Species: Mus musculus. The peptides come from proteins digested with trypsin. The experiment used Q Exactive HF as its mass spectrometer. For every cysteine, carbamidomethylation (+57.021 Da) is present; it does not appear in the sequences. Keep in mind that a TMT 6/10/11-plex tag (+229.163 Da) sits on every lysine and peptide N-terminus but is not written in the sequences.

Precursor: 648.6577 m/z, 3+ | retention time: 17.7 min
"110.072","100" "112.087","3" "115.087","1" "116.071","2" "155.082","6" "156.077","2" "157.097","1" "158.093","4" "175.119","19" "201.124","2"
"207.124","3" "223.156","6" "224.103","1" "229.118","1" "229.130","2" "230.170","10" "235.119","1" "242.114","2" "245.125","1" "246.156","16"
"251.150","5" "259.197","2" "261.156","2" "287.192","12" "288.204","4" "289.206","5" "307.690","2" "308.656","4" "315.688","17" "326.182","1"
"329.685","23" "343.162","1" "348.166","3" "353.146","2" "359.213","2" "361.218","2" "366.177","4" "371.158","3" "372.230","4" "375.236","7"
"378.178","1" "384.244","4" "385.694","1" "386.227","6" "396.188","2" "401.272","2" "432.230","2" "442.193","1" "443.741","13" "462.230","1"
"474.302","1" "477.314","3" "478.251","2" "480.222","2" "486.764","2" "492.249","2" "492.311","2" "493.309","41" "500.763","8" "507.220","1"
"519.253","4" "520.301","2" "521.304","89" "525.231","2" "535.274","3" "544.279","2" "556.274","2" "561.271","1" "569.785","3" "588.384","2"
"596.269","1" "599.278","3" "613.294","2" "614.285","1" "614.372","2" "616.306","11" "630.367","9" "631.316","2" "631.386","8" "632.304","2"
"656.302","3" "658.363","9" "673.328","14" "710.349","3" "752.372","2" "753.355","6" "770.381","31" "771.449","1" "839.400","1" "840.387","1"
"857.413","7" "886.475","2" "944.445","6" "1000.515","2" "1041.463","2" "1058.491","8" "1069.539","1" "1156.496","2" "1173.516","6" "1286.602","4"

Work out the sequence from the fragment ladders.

The neutral mass calculated from the precursor m/z 648.6577 and charge 3+ is 1942.951 Da.

The y series goes from the C-terminus, and its starting value is water plus a proton (19.018):
y1 175.119: +156.101 = R
y2 246.156: +71.037 = A
y4 462.230: +216.074 = a gap that could be D + T, or E + S
y5 519.253: +57.023 = G
y6 616.306: +97.053 = P
y7 673.328: +57.022 = G
y8 770.381: +97.053 = P
y9 857.413: +87.032 = S
y10 944.445: +87.032 = S
y11 1058.491: +114.046 = N
y12 1173.516: +115.025 = D
y13 1286.602: +113.086 = L/I
Delta (MH+ - last y): 657.36 = a stretch of undetermined residues

We read the b series from the N-terminus, starting from a proton (1.007):
b1 287.192: +286.185 = G with the terminal +229.16
b2 384.244: +97.052 = P
b3 521.304: +137.060 = H
b4 658.363: +137.059 = H
b5 771.449: +113.086 = L/I
b6 886.475: +115.026 = D
b7 1000.515: +114.040 = N

Putting the steps together: GPHHLDNSSPGPG[gap 216.074]AR. This is not a full sequence. Any L could be I.

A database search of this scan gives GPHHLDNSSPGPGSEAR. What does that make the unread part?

216.074 = SE (calculated 216.075)
The peptide's calculated mass is 1942.945 Da.

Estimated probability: 0.99
Ions assigned: y1 175.119; y2 246.156; y4 462.230; y5 519.253; y6 616.306; y6++ 308.656; y7 673.328; y8 770.381; y8++ 385.694; y9 857.413; y10 944.445; y11 1058.491; y12 1173.516; y13 1286.602; b1 287.192; b2 384.244; b3 521.304; b3++ 261.156; b4 658.363; b4++ 329.685; b5 771.449; b5++ 386.227; b6 886.475; b6++ 443.741; b7 1000.515; b7++ 500.763; b8++ 544.279; y1-NH3 158.093; y2-NH3 229.130; y6-NH3 599.278; y7-NH3 656.302; y8-H2O 752.372; y8-NH3 753.355; y9-H2O 839.400; y9-NH3 840.387; y11-NH3 1041.463; y12-NH3 1156.496; b7-NH3++ 492.249; b8-H2O 1069.539; b8-H2O++ 535.274; a1 259.197; a3 493.309; a4 630.367; internal PG 155.082; internal LD-CO 201.124; internal PH-CO 207.124; internal HL-CO 223.156; internal SPG-H2O 224.103; internal LD 229.118; internal PH 235.119; internal SPG 242.114; internal HL 251.150; internal LDN 343.162; internal HLD 366.177; internal PGSE 371.158; internal PGPGS 396.188; internal PGSEA 442.193; internal HLDN 480.222; internal PGPGSE 525.231; Imm-H 110.072; Imm-R-NH3 112.087; intact tag 230.170